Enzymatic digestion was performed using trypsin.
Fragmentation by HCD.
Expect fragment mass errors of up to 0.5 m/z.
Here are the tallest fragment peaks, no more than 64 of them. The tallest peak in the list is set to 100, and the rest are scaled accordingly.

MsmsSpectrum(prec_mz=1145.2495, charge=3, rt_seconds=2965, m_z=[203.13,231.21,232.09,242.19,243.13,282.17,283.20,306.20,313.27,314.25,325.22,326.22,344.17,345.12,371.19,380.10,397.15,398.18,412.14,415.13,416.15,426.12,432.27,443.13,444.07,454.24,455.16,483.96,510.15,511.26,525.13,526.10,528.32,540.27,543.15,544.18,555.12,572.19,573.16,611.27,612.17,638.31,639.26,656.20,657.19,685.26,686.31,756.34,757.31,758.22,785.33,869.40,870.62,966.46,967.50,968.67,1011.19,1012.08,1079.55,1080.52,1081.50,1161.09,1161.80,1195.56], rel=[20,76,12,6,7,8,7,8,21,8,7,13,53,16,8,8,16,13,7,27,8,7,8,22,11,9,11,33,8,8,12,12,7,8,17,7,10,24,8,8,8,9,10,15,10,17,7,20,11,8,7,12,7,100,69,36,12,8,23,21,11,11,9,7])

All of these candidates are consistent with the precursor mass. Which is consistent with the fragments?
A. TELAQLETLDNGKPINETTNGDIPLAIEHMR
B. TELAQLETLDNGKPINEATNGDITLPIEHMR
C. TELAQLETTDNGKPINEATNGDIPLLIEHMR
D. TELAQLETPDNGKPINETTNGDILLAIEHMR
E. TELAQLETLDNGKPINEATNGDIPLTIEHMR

It's A: TELAQLETLDNGKPINETTNGDIPLAIEHMR. How many b and y ions does each candidate match? 17 for A, 14 for B, 12 for C, 12 for D and 14 for E.

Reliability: 99%
Annotation: 306.20 is y2, 443.13 is y3, 572.19 is y4, 685.26 is y5, 756.34 is y6, 966.46 is y8, 483.96 is y8^2, 1079.55 is y9, 540.27 is y9^2, 1011.19 is y18^2, 231.21 is b2, 344.17 is b3, 415.13 is b4, 543.15 is b5, 656.20 is b6, 785.33 is b7, 426.12 is y3-NH3, 397.15 is b4-H2O, 525.13 is b5-H2O, 638.31 is b6-H2O, 639.26 is b6-NH3, 203.13 is a2, 416.15 is b4 isotope, 544.18 is b5 isotope, 573.16 is y4 isotope, 686.31 is y5 isotope, 757.31 is y6 isotope, 967.50 is y8 isotope